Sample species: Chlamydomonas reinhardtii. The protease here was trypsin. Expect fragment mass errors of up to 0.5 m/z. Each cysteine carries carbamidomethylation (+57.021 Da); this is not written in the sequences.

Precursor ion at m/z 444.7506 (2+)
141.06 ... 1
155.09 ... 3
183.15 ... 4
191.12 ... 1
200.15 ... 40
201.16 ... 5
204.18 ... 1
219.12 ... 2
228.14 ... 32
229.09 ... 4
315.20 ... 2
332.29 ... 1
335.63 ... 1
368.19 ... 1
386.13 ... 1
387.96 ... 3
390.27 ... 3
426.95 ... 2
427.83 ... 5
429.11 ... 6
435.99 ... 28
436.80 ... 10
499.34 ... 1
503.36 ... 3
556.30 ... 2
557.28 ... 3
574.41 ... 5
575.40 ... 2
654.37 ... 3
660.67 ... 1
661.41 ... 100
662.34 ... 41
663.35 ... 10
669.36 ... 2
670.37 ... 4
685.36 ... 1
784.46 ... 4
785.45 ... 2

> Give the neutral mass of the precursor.
With 1.00728 as the proton mass, (m/z − 1.00728) × 2 = 887.487 Da.

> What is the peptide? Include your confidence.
{"NISALWGK": "confident"}

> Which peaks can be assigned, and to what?
a(2) (200.15); y(2) (204.18); b(2) (228.14); y(7)^2 (387.96); y(3) (390.27); precursor-H2O^2 (435.99); b(5) (499.34); y(4) (503.36); y(5)-NH3 (557.28); y(5) (574.41); y(5) isotope (575.40); y(6) (661.41); y(6) isotope (662.34); b(6) (685.36)